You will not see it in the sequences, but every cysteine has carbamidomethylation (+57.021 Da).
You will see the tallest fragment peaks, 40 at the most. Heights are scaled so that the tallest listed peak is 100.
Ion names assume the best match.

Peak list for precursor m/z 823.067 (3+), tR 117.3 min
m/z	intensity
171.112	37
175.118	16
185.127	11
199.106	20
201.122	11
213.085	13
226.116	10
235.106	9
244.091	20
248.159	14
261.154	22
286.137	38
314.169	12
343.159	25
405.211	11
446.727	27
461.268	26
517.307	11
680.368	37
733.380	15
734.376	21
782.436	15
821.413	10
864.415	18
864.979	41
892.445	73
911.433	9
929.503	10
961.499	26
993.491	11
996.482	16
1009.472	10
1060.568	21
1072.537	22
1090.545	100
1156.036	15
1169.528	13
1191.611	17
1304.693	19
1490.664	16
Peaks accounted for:
ion	m/z
y2	261.154
y4	461.268
y6	733.380
y7	864.415
b2	171.112
b3	286.137
b14	1490.664
y18-NH3^2+	1009.472
Proposed sequence: IGDFGLVTRDDDDALMDR[Deamidated]TVNK
Confidence: 0.40
Neutral mass: 2466.179 Da

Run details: The sample comes from Sparus aurata. Experimental condition: material: skin mucus; treatment: hypoxia. The protein sample was treated with trypsin for digestion. What were the spectra measured on? Q Exactive.